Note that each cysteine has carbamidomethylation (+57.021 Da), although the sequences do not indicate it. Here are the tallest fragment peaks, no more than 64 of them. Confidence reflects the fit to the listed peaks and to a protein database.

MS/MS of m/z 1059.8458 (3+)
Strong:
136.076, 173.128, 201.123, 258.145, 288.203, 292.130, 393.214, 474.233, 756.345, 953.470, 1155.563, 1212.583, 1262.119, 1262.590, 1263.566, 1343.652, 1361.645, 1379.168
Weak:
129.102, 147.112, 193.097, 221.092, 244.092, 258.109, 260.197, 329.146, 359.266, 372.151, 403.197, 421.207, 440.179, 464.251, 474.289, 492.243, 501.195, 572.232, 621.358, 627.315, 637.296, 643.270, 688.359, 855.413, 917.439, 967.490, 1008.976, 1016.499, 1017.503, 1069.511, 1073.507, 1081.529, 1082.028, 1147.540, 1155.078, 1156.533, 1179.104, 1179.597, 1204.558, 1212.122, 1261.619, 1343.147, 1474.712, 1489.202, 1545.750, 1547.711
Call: SLGYAYVN[+0.9840]FQQPADAERALDTMNFDVIK
Certainty: about even
Alternative assignments: SLGYAYVNFQ[+0.9840]QPADAERALDTMNFDVIK [about even]
Observed mass: 3176.516 Da
Annotated peaks (best match): 129.102 [y1-H2O], 136.076 [immonium Y], 147.112 [y1], 173.128 [a2], 193.097 [internal GY-CO], 201.123 [b2], 221.092 [internal GY], 258.109 [internal ADA], 258.145 [b3], 260.197 [y2], 292.130 [internal GYA], 359.266 [y3], 393.214 [a4], 403.197 [b4-H2O], 421.207 [b4], 464.251 [a5], 474.233 [b5-H2O], 474.289 [y4], 492.243 [b5], 621.358 [y5], 637.296 [b6-H2O], 953.470 [y17++], 967.490 [y8], 1008.976 [y18-NH3++], 1017.503 [y18++], 1081.529 [y19++], 1082.028 [y19++ isotope], 1147.540 [b21-H2O++], 1155.078 [y20++], 1156.533 [b21++], 1212.583 [y21++], 1262.119 [y22++], 1343.652 [y23++], 1379.168 [y24++], 1489.202 [y26++], 1545.750 [y27++]

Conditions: The sample was obtained from Homo sapiens. Sample conditions: strain: HEK293; material: cells; method: affinity purification LC-MS/MS, Q Exactive. Proteolysis was carried out with trypsin. Frag. method: HCD.